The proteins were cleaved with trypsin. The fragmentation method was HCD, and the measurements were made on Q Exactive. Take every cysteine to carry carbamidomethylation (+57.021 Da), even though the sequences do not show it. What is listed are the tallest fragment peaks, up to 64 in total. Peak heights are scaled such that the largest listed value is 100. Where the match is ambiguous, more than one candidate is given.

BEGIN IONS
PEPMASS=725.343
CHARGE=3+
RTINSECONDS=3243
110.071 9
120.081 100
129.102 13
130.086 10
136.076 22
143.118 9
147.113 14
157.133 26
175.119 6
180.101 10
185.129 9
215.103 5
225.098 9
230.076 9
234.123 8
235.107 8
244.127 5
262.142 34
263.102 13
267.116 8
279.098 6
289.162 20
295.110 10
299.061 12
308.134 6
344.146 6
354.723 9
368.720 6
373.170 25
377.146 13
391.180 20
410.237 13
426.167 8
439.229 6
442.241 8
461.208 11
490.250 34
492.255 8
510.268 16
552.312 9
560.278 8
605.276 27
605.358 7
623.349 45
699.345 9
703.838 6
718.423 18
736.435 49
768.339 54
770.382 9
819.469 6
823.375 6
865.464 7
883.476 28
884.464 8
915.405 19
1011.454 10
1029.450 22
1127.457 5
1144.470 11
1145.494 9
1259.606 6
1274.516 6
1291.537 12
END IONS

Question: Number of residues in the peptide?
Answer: Length: 18 residues.

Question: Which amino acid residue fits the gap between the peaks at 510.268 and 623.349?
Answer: They sit 113.081 apart, and that matches leucine or isoleucine (L/I) (residue mass 113.084).

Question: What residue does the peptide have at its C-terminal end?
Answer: Lysine, i.e. K.

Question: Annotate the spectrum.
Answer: 110.07: imm H, 120.08: imm F, 129.10: y1-H2O, 130.09: y1-NH3, 136.08: imm Y, 147.11: y1, 157.13: a2, 185.13: b2, 215.10: int DV, 225.10: int SH, 230.08: int DN, 235.11: int FD-CO, 244.13: y2-H2O, 262.14: y2, 263.10: int FD, 267.12: int M[+15.9949]F-CO, 279.10: int YD, 295.11: int M[+15.9949]F, 344.15: int DVE, 368.72: b7^2, 373.17: y3-H2O, 377.15: int FDN, 391.18: y3, 426.17: int FYD, 439.23: int LSHT, 442.24: b8^2, 490.25: y4, 492.26: b5-H2O, 510.27: b5, 605.28: y5, 623.35: b6, 703.84: b12^2, 718.42: b7-H2O, 736.44: b7, 768.34: y6, 819.47: b8-CH4SO, 865.46: b8-H2O, 883.48: b8, 915.41: y7, 1011.45: y8-H2O, 1029.45: y8, 1127.46: y9-NH3, 1144.47: y9, 1259.61: b11, 1274.52: y10-NH3, 1291.54: y10

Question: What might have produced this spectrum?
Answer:
1) ALSHTLLM[+15.9949]FDNFYDVEDK: 99%